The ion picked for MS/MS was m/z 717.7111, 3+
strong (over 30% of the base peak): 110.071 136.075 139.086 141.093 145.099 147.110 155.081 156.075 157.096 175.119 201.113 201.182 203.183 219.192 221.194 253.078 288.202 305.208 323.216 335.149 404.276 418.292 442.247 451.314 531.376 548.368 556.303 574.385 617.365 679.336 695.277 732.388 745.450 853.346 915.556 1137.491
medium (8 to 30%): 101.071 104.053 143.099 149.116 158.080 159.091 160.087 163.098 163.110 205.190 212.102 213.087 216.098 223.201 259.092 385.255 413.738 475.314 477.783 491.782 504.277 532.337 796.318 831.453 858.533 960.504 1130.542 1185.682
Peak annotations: y(1) 175.119; internal-GTG 216.098; y(2) 335.149; b(1) 418.292; b(2) 475.314; b(3) 574.385; y(6) 695.277; b(6) 745.450; y(7) 796.318; y(8) 853.346; b(7) 858.533; b(8) 915.556; y(12) 1137.491; b(12) 1185.682
Peptide: (itraq8)-LGVGGGLGVGGGLGTGTSDC(cam)R
Certainty: 0.99
Close rivals: none
Formula: C81[13C]7H151N28[15N]O31S | Theoretical neutral mass: 2150.1057 Da | Matched intensity: 26% | Cleavages seen: 13 of 20 | Termini: one end was not made by the enzyme | Order taken from the database: G16-D19

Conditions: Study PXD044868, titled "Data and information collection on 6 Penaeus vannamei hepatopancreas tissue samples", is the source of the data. In terms of species, the sample is from Penaeus vannamei. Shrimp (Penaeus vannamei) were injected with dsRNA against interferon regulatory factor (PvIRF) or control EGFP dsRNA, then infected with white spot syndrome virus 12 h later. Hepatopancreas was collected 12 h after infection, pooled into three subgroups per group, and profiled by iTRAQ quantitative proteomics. Proteolysis was carried out with trypsin. Data were collected on Q Exactive HF.